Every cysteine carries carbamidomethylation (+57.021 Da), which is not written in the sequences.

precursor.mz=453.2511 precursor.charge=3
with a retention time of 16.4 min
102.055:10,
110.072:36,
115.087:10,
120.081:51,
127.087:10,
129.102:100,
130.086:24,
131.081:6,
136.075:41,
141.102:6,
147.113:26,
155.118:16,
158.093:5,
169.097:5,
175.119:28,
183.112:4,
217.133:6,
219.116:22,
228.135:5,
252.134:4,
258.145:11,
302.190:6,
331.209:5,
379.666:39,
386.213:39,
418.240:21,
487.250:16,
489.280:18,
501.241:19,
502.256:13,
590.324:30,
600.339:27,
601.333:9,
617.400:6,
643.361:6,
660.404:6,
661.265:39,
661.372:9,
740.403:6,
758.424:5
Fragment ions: 102.055 is Imm-E; 127.087 is b3-H2O++; 158.093 is y1-NH3; 175.119 is y1; 183.112 is b2-NH3; 331.209 is y3; 418.240 is y4; 487.250 is b5; 489.280 is y5; 590.324 is y6; 600.339 is b6; 643.361 is y7-H2O; 661.372 is y7; 740.403 is y8-H2O; 758.424 is y8
Sequence: KAASELPATASGVR
Posterior probability: 0.99
Lower-ranked matches: none
Modified residues: none
Formula: C57H100N18O20
Calculated mass: 1356.7361 Da
Error: -3.4 ppm
Explained intensity: 27%
Backbone bonds with an ion: 8 of 13
Protein: Glutathione peroxidase (PHATRDRAFT_50476, B7GE81)
Location: 143-156
Taxon: Phaeodactylum tricornutum
Measured neutral mass: 1356.731 Da

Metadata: Sample source (organism): Phaeodactylum tricornutum. The sample: strain: Pt1 CCMP2561; material: cells; time: 7 days. The enzyme used for digestion was trypsin. These are HCD spectra acquired on Q Exactive HF.